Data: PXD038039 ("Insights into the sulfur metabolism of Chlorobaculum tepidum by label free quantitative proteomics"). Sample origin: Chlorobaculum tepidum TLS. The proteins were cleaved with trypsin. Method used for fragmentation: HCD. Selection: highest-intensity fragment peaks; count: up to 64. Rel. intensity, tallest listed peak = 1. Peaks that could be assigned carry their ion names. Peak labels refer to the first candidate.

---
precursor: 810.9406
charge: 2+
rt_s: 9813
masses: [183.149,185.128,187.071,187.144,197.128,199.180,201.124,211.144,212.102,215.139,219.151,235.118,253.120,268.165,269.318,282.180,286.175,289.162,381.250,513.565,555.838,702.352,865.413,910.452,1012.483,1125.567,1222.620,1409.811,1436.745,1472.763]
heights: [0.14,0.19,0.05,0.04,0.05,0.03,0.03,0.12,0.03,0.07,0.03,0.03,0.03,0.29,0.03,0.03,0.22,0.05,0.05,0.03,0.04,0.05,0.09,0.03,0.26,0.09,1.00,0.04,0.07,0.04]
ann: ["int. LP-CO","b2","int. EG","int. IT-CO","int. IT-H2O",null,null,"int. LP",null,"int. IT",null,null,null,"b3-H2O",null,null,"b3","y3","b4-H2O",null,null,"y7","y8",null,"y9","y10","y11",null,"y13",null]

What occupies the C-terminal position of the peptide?
R (arginine).

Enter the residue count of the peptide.
Residues: 15.

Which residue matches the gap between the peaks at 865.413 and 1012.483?
Delta = 147.070; match: phenylalanine (F) (residue mass 147.068).

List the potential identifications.
AITLPIFYNVAEGGR
Match probability: 99%